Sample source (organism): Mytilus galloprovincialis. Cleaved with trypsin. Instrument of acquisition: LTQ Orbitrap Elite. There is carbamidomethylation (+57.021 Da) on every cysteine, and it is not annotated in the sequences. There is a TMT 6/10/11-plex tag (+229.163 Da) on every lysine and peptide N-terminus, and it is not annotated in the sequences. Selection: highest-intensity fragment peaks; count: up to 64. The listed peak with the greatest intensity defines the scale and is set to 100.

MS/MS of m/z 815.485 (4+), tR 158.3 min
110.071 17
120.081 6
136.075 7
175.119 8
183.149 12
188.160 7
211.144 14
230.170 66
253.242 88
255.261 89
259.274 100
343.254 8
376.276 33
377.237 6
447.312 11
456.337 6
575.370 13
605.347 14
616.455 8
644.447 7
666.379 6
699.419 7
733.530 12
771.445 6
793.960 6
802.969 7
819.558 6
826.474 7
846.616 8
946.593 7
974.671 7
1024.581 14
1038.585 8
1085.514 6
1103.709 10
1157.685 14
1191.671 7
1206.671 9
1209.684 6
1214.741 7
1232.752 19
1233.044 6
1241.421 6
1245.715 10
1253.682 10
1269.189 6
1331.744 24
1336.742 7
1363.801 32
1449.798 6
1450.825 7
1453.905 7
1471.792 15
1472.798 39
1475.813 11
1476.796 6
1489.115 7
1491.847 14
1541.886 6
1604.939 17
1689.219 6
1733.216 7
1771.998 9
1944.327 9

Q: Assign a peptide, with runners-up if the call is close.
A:
  GKPSSIESSPIILQMEEQIKK [confident]

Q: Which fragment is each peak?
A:
230.170,cleaved tag
376.276,y1
616.455,a2
644.447,b2
666.379,b9²⁺
733.530,y2
771.445,b11²⁺
793.960,y9-H2O²⁺
802.969,y9²⁺
846.616,y3
974.671,y4
1103.709,y5
1157.685,b7
1214.741,y6-H2O
1232.752,y6
1331.744,b9
1363.801,y7
1491.847,y8
1541.886,b11
1604.939,y9

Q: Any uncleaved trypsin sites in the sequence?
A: 1 missed, following K20.

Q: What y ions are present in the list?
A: y1, y2, y3, y4, y5, y6, y7, y8 and y9.